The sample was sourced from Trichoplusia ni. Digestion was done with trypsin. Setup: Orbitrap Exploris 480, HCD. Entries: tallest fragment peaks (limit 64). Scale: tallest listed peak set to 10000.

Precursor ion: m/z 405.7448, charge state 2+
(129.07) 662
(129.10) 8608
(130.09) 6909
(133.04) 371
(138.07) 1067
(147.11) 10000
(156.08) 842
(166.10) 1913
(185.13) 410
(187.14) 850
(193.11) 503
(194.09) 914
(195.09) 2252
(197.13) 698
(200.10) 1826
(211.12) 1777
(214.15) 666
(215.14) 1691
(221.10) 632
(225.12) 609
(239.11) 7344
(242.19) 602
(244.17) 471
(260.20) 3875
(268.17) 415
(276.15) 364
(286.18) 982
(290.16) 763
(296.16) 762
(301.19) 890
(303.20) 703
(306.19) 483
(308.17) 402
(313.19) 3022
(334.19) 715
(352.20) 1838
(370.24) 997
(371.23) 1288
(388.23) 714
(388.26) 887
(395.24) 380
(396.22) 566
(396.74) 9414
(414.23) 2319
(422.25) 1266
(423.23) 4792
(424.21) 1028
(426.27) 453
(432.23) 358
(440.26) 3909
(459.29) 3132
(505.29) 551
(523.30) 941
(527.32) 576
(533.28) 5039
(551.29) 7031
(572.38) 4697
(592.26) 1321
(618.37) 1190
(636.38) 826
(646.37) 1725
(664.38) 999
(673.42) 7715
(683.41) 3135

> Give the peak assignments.
- y1 +K, 147.11
- y2 +I, 260.20
- y3 +Q, 388.26
- y4 +A, 459.29
- y5 +L, 572.38
- y6 +T, 673.42
- b2 +HT, 239.11
- b3 +L, 352.20
- b4 +A, 423.23
- b5 +Q, 551.29
- b5^2+, 276.15
- b6 +I, 664.38
- y1-H2O, 129.10
- y1-NH3, 130.09
- y2-H2O, 242.19
- y3-H2O, 370.24
- y3-NH3, 371.23
- b2-H2O, 221.10
- b3-H2O, 334.19
- b5-H2O, 533.28
- b6-H2O, 646.37
- a2, 211.12
- a4, 395.24
- a5, 523.30
- a6, 636.38
- precursor-H2O^2+, 396.74
- int(LA), 185.13
- int(TL-CO), 187.14
- int(TL-H2O), 197.13
- int(AQ), 200.10
- int(TL), 215.14
- int(TLA-H2O), 268.17
- int(TLA), 286.18
- int(LAQ), 313.19
- int(TLAQ), 414.23
- int(LAQI), 426.27

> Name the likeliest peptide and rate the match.
  HTLAQIK, probability 0.99

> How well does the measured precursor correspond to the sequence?
Computed m/z 405.7452, giving -1.1 ppm error.

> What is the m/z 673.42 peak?
Ion: y6. m/z: 673.42. Corresponds to the last 6 residues (TLAQIK), charge 1+.

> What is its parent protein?
T-complex protein 1 subunit zeta (LOC113496326, A0A7E5VT10), residues 382 to 388.

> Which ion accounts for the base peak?
m/z 147.11 is due to y1, that is, the last residue (K), charge 1+.